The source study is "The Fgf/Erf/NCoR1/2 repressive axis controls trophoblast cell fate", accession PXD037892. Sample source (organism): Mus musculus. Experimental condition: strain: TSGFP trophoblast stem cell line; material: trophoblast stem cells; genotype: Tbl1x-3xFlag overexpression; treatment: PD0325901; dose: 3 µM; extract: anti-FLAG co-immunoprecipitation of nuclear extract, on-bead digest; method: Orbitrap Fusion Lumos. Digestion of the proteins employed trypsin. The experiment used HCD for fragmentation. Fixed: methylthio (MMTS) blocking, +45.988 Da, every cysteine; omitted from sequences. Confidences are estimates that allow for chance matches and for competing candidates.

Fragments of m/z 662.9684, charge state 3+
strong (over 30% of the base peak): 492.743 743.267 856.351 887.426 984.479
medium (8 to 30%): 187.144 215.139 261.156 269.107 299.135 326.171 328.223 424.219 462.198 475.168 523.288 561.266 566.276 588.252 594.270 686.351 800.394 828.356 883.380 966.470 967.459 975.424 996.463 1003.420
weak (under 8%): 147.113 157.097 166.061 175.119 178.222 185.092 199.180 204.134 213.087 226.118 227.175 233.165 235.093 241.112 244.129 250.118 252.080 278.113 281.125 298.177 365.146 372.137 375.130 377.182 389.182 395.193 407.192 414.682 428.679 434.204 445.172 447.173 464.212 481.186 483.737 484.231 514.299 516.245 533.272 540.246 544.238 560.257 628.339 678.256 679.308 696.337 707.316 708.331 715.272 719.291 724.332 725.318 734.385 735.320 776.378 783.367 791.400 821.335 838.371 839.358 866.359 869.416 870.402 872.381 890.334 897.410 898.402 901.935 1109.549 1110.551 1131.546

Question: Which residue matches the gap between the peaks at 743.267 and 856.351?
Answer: A residue mass of 113.084, that of leucine or isoleucine (L/I), matches the observed gap of 113.084.

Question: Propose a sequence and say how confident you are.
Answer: {"MHPDICLFPSNYVYNK": "confident, 99%"}

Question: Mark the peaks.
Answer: [(147.113, "y1"), (261.156, "y2"), (424.219, "y3"), (523.288, "y4"), (686.351, "y5"), (800.394, "y6"), (887.426, "y7"), (984.479, "y8"), (492.743, "y8²⁺"), (1131.546, "y9"), (566.276, "y9²⁺"), (269.107, "b2"), (481.186, "b4"), (594.270, "b5"), (743.267, "b6"), (372.137, "b6²⁺"), (856.351, "b7"), (428.679, "b7²⁺"), (1003.420, "b8"), (244.129, "y2-NH3"), (407.192, "y3-NH3"), (783.367, "y6-NH3"), (869.416, "y7-H2O"), (870.402, "y7-NH3"), (966.470, "y8-H2O"), (967.459, "y8-NH3"), (483.737, "y8-H2O²⁺"), (484.231, "y8-NH3²⁺"), (241.112, "a2"), (715.272, "a6"), (828.356, "a7"), (975.424, "a8"), (157.097, "internal PS-CO"), (185.092, "internal PS"), (213.087, "internal PD"), (250.118, "internal NY-CO"), (278.113, "internal NY"), (281.125, "internal PSN-H2O"), (299.135, "internal PSN"), (326.171, "internal PDI"), (365.146, "internal SNY"), (377.182, "internal NYV"), (462.198, "internal PSNY"), (464.212, "internal SNYV"), (475.168, "internal PDIC"), (540.246, "internal NYVY"), (561.266, "internal PSNYV"), (588.252, "internal PDICL"), (724.332, "internal PSNYVY"), (735.320, "internal PDICLF")]

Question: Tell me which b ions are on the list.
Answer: b2, b4, b5, b6, b7 and b8.

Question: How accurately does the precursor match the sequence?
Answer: With a calculated m/z of 662.9685, the error comes to -0.2 ppm.

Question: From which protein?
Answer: Probable helicase senataxin (Setx, A2AKX3), residues 2236 to 2251.